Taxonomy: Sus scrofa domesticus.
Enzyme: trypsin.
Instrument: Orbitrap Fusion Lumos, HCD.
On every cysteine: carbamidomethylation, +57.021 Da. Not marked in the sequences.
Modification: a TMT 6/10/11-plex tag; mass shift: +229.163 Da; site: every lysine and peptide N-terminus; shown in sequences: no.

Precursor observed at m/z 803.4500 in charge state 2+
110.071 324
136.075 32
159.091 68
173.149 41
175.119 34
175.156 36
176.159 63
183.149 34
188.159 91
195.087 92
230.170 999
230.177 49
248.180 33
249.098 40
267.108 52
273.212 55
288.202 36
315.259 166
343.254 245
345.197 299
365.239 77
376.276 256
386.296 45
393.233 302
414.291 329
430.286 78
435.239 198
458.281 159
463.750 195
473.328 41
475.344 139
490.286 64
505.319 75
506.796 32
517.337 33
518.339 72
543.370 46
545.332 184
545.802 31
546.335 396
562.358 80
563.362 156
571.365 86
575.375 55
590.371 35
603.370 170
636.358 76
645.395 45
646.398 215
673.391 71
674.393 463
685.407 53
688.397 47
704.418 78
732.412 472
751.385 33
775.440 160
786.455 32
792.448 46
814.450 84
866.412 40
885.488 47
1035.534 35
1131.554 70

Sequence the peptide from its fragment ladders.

Precursor record: m/z 803.4500 | charge 2+ | neutral mass 1604.885 Da.

From a start of water plus a proton (19.018), the y ions read from the C-terminal end:
y1 376.276: +357.258 = K(+229.16)
y2 475.344: +99.068 = V
y3 590.371: +115.027 = D
y5 792.448: +202.077 = a mass that would fit A + M, or D + S, or T + T
y7 1035.534: +243.086 = a mass that would fit D + Q, or E + N, or G + W
Beyond the last y ion, up to the whole peptide (MH+): 570.36 = a gap of unknown composition

b ladder, read from the N-terminal end, beginning with a proton (1.007):
b1 345.197: +344.190 = D with the terminal +229.16
b2 458.281: +113.084 = L/I
b3 571.365: +113.084 = L/I
b4 685.407: +114.042 = N
b5 814.450: +129.043 = E
b6 885.488: +71.038 = A
b8 1131.554: +246.066 = a mass that would fit D + M
From the final b ion to the full peptide (MH+, water subtracted): 456.33 = a mass that would fit K(+229.16) + V

Joining the ladders at b 885.488 and y 590.371: 131.04 = M

Answer: the peptide is DLINEAMDVK, with calculated mass 1604.885 Da. The ladders do not distinguish L from I.

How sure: firm, 99%
Labelled peaks: 230.170 = cleaved tag, 345.197 = b1+, 376.276 = y1+, 430.286 = a2+, 458.281 = b2+, 475.344 = y2+, 543.370 = a3+, 571.365 = b3+, 590.371 = y3+, 685.407 = b4+, 786.455 = a5+, 792.448 = y5+, 814.450 = b5+, 885.488 = b6+, 1035.534 = y7+, 1131.554 = b8+